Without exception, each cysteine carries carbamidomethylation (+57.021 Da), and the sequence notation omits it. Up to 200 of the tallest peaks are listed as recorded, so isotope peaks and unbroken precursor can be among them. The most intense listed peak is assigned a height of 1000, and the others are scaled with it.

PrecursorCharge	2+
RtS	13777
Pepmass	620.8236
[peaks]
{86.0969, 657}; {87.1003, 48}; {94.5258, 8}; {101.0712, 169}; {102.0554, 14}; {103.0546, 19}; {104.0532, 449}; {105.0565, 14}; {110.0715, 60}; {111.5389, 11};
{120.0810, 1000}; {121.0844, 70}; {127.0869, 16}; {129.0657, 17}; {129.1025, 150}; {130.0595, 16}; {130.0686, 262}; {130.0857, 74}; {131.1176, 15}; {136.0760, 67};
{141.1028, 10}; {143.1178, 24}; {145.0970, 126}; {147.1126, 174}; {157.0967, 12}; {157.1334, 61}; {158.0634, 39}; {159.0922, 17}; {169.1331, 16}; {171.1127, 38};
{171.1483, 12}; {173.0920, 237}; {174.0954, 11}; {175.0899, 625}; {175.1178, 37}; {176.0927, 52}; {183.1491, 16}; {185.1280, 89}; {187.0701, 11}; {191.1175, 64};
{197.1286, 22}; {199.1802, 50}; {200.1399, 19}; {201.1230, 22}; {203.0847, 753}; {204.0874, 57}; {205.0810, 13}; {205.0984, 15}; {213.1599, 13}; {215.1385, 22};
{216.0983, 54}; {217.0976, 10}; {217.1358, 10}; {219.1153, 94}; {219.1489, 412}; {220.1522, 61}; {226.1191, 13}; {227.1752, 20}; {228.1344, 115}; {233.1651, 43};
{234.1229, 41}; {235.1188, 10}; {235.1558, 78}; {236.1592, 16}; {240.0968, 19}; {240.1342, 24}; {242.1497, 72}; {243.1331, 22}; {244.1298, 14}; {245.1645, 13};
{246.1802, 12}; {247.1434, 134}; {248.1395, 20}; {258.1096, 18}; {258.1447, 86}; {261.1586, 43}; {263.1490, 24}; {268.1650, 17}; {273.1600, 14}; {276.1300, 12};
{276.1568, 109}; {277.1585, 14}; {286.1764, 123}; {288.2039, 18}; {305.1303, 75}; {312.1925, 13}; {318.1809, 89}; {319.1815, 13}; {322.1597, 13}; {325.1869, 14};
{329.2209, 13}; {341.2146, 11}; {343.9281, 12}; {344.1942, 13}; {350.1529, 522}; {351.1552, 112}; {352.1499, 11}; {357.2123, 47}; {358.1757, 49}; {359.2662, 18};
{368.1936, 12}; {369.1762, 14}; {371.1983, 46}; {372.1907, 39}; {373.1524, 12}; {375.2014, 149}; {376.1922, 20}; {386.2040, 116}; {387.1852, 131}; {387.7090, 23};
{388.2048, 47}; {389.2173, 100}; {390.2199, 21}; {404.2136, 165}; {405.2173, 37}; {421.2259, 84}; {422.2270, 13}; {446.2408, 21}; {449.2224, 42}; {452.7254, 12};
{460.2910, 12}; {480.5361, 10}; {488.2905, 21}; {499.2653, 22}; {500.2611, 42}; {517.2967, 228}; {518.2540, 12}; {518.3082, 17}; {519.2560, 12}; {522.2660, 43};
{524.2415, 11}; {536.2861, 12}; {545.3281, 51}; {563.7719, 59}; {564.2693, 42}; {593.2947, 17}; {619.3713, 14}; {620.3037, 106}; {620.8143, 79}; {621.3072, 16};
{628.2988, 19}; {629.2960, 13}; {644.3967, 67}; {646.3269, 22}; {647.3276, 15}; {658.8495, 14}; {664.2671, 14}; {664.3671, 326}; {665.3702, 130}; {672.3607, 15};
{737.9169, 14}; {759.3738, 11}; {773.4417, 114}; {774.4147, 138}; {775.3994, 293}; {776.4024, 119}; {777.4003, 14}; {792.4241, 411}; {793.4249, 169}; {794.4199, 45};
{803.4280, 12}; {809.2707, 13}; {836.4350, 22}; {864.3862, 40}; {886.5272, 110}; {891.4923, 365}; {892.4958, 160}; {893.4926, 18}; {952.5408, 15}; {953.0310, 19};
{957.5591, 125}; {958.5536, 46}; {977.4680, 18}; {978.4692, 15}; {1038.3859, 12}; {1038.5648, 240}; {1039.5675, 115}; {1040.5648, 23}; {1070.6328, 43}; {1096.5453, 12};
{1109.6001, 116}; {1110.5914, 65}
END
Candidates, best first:
1. MAFVQFLQEK 99%
Modified residues: none
Chemical formula: C58H89N13O15S
Theoretical neutral mass: 1239.6322 Da
Mass error: +0.4 ppm
Intensity explained: 71%
Neutral mass: 1239.633 Da
Stretches of unproven order: none
Identified fragments: 147.1126 = y1; 276.1568 = y2; 404.2136 = y3; 517.2967 = y4; 664.3671 = y5; 792.4241 = y6; 891.4923 = y7; 1038.5648 = y8; 1109.6001 = y9; 203.0847 = b2; 350.1529 = b3; 449.2224 = b4; 129.1025 = y1-H2O; 130.0857 = y1-NH3; 258.1447 = y2-H2O; 386.2040 = y3-H2O; 387.1852 = y3-NH3; 774.4147 = y6-H2O; 775.3994 = y6-NH3; 387.7090 = y6-H2O++; 388.2048 = y6-NH3++; 175.0899 = a2; 322.1597 = a3; 421.2259 = a4; 200.1399 = VQ-CO internal; 219.1489 = FV-CO internal; 228.1344 = VQ internal; 233.1651 = FL-CO internal; 240.0968 = QE-H2O internal; 242.1497 = LQ internal; 247.1434 = FV internal; 258.1096 = QE internal; 261.1586 = FL internal; 318.1809 = AFV internal; 375.2014 = FVQ internal; 389.2173 = QFL internal; 446.2408 = AFVQ internal; 86.0969 = imm L/I; 101.0712 = imm Q; 102.0554 = imm E; 104.0532 = imm M; 120.0810 = imm F; 87.1003 = imm L/I isotope; 105.0565 = imm M isotope; 121.0844 = imm F isotope; 176.0927 = a2 isotope; 204.0874 = b2 isotope; 220.1522 = FV-CO internal isotope; 277.1585 = y2 isotope; 319.1815 = AFV internal isotope; 351.1552 = b3 isotope; 390.2199 = QFL internal isotope; 405.2173 = y3 isotope; 422.2270 = a4 isotope; 665.3702 = y5 isotope; 776.4024 = y6-NH3 isotope; 777.4003 = y6-NH3 2nd isotope; 793.4249 = y6 isotope; 892.4958 = y7 isotope; 893.4926 = y7 2nd isotope; 1039.5675 = y8 isotope; 1040.5648 = y8 2nd isotope

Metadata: The sample was prepared from Homo sapiens. Conditions of this sample: material: peripheral blood mononuclear cell nuclear extract; treatment: none (nuclear proteome); extract: nuclear extract, FASP digest; method: label-free, SAX fractionation; fraction: SAX pH 8. Fragmentation was carried out by HCD.